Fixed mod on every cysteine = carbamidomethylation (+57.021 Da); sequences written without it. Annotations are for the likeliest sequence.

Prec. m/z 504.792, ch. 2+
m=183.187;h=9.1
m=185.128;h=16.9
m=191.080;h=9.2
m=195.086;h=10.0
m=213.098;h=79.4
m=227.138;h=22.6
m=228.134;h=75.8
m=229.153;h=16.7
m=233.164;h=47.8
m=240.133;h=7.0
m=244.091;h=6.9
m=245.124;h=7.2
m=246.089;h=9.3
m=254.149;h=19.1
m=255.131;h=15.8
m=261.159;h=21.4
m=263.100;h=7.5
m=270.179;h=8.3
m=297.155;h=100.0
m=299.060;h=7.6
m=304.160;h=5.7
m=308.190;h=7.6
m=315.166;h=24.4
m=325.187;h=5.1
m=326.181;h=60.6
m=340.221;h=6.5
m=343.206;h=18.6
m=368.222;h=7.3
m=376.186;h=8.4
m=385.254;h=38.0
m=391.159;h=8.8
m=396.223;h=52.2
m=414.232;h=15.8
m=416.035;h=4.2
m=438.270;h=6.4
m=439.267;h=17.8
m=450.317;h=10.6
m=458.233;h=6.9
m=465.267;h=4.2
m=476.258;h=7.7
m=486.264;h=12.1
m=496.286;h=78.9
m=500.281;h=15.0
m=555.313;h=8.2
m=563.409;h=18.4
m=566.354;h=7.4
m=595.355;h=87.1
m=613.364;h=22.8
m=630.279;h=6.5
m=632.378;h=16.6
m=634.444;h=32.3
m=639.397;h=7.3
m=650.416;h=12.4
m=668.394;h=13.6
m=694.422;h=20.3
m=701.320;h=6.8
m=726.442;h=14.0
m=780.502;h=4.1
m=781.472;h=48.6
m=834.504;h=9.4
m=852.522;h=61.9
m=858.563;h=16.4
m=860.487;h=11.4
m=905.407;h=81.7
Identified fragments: 213.098 [y2], 326.181 [y3], 439.267 [y4], 496.286 [y5], 595.355 [y6], 694.422 [y7], 228.134 [b2], 315.166 [b3], 414.232 [b4], 195.086 [y2-H2O], 297.155 [b3-H2O], 396.223 [b4-H2O], 270.179 [int(VGI)]
Sequence: [Carbamyl]-IASVVGILGH
How sure: very strong
Close rivals: none
Formula: C45H77N13O13; Cleavages seen: 7 of 9; Species: Homo sapiens; Precursor neutral mass: 1007.569 Da; Order not shown by the fragments: I1-A2, G9-H10

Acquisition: Sample origin: Homo sapiens. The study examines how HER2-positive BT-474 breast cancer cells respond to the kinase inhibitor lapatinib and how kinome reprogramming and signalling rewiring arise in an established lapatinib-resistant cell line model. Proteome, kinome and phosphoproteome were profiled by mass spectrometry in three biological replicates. The sample: strain: BT-474; material: cultured breast cancer cells; extract: full proteome, hydrophilic strong anion exchange fractionation; fraction: 10. Dissociation method: HCD.